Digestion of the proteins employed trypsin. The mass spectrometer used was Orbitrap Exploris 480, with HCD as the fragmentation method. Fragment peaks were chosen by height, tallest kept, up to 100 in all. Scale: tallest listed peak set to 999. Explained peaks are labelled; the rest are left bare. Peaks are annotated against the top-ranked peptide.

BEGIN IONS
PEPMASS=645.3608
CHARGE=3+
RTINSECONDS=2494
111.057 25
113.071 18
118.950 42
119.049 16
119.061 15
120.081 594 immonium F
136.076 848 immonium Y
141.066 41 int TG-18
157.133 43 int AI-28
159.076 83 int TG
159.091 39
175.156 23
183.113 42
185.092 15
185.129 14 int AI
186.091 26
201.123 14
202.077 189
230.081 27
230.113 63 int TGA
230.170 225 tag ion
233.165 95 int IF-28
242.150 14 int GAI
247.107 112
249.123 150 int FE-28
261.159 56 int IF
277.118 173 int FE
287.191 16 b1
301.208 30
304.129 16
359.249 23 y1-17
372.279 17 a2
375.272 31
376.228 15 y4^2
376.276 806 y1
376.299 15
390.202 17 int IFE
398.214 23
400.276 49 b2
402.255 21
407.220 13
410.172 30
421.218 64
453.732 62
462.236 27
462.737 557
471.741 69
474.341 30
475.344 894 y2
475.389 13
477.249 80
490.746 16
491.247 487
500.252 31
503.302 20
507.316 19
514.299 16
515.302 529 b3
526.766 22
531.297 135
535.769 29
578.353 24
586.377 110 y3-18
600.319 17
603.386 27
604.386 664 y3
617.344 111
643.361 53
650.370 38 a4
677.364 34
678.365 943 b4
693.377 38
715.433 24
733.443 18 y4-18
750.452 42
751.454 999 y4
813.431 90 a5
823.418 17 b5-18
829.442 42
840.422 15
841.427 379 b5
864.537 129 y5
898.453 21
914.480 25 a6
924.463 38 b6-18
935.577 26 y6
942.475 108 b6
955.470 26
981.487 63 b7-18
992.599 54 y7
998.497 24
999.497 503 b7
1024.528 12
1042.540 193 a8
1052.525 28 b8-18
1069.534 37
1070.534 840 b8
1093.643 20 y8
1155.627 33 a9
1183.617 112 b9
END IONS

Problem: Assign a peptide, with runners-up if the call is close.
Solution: (+229.16)-GLDYYTGAIFEVK(+229.16)
Reliability: very high
Alternative assignments: none close

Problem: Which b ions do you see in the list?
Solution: b1, b2, b3, b4, b5, b6, b7, b8 and b9.

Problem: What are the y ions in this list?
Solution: y1, y2, y3, y4, y5, y6, y7 and y8.

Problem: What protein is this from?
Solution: Histidine--tRNA ligase (hisS, A0A0N0IVS0, Chryseobacterium indologenes), residues 294 to 306 (not unique: other genes encoding it, 1).